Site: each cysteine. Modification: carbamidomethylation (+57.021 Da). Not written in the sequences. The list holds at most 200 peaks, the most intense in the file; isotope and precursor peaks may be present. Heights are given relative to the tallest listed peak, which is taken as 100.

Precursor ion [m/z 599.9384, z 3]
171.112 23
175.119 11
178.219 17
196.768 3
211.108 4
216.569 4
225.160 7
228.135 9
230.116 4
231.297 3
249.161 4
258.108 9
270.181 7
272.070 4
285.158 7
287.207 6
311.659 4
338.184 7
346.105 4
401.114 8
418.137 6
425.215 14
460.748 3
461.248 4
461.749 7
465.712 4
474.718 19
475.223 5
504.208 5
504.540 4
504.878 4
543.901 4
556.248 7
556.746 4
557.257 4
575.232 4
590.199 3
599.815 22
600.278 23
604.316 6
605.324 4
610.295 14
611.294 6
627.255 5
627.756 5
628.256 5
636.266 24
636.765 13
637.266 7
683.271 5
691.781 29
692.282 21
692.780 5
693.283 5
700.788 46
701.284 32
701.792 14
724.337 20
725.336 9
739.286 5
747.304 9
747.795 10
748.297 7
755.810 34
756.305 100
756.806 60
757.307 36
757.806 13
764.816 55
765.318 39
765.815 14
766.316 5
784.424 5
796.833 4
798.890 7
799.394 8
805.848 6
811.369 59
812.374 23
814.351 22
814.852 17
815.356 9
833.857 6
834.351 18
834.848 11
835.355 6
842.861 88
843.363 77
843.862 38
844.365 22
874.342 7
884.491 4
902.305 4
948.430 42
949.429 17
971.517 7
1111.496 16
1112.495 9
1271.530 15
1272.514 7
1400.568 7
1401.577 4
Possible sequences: {"LGVQECYHSNGQSYR": 0.99}
Modifications: only the fixed ones
Elemental formula: C75H112N24O26S
Mass error: +1.9 ppm
Matched intensity: 83%
Backbone bonds with an ion: 13 of 14
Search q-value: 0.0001
Residues the ladder does not order: G11-Q12
Peak identities: 756.305 y12-NH3++, 842.861 y14++, 843.363 y14++ isotope, 756.806 y12-NH3++ isotope, 811.369 y7, 764.816 y12++, 700.788 y11++, 948.430 y8, 765.318 y12++ isotope, 843.862 y14++ 2nd isotope, 757.307 y12-NH3++ 2nd isotope, 755.810 y12-H2O++, 701.284 y11++ isotope, 691.781 y11-H2O++, 636.266 y10++, 812.374 y7 isotope, 171.112 b2, 844.365 y14++ 3rd isotope, 814.351 y13++, 692.282 y11-H2O++ isotope, 724.337 y6, 474.718 y8++, 834.351 y14-NH3++, 949.429 y8 isotope, 814.852 y13++ isotope, 1111.496 y9, 1271.530 y10, 701.792 y11++ 2nd isotope, 765.815 y12++ 2nd isotope, 425.215 y3, 610.295 y5, 757.806 y12-NH3++ 3rd isotope, 636.765 y10++ isotope, 834.848 y14-NH3++ isotope, 175.119 y1, 815.356 y13++ 2nd isotope, 228.135 VQ internal, 1112.495 y9 isotope, 725.336 y6 isotope, 258.108 QE internal, 1400.568 y11, 637.266 y10++ 2nd isotope, 556.248 y9++, 338.184 y2, 285.158 GVQ internal, 270.181 b3, 835.355 y14-NH3++ 2nd isotope, 418.137 QEC internal, 833.857 y14-H2O++, 611.294 y5 isotope, 692.780 y11-H2O++ 2nd isotope, 475.223 y8++ isotope, 766.316 y12++ 3rd isotope, 628.256 y10-NH3++ isotope, 693.283 y11-H2O++ 3rd isotope, 627.756 y10-NH3++, 627.255 y10-H2O++, 1401.577 y11 isotope, 465.712 y8-H2O++, 556.746 y9++ isotope, 230.116 QE-CO internal, 590.199 ECYH internal

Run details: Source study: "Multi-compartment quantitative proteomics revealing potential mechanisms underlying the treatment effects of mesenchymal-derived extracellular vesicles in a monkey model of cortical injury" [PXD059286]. The analysed material came from Macaca mulatta. Protein digestion was performed with trypsin. Measured on Orbitrap Fusion Lumos (HCD).